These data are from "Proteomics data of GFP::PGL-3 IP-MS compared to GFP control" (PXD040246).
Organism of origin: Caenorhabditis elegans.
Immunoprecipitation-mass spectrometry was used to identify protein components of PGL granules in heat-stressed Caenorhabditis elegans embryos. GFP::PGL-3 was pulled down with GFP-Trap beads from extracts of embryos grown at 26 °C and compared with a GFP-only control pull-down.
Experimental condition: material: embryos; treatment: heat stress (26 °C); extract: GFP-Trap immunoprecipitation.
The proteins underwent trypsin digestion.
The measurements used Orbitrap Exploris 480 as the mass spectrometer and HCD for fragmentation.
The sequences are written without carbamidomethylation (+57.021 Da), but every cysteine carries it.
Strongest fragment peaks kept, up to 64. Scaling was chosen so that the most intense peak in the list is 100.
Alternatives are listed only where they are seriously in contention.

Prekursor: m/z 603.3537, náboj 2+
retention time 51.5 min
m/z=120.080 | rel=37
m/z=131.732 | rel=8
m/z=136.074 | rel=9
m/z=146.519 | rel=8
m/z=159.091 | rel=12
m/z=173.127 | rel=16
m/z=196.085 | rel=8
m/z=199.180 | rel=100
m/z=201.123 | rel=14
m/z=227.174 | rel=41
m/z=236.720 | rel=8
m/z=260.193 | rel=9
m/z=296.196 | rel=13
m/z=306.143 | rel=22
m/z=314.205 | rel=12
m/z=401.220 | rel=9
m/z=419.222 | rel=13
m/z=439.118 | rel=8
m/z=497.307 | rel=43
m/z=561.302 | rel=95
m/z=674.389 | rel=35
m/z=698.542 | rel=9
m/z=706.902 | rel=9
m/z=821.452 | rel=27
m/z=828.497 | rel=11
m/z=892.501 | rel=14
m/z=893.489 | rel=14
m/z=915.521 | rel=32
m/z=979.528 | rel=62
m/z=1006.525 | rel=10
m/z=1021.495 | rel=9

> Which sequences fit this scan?
LLSAFLPGM(ox)IK (confidence 0.99)

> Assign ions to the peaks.
120.080 -> Imm-F | 173.127 -> int(LS-CO) | 199.180 -> a2 | 201.123 -> int(LS) | 227.174 -> b2 | 260.193 -> y2 | 296.196 -> b3-H2O | 306.143 -> int(SAF) | 314.205 -> b3 | 497.307 -> y5-CH4SO | 561.302 -> y5 | 674.389 -> y6 | 821.452 -> y7 | 828.497 -> y8-CH4SO | 892.501 -> y8 | 915.521 -> y9-CH4SO | 979.528 -> y9

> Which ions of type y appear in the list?
y2, y5, y6, y7, y8 and y9.

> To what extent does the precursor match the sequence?
The m/z calculates to 603.3518, so the error is +3.2 ppm.

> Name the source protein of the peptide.
Protein mel-28 (mel-28, Q18508), residues 909 to 919.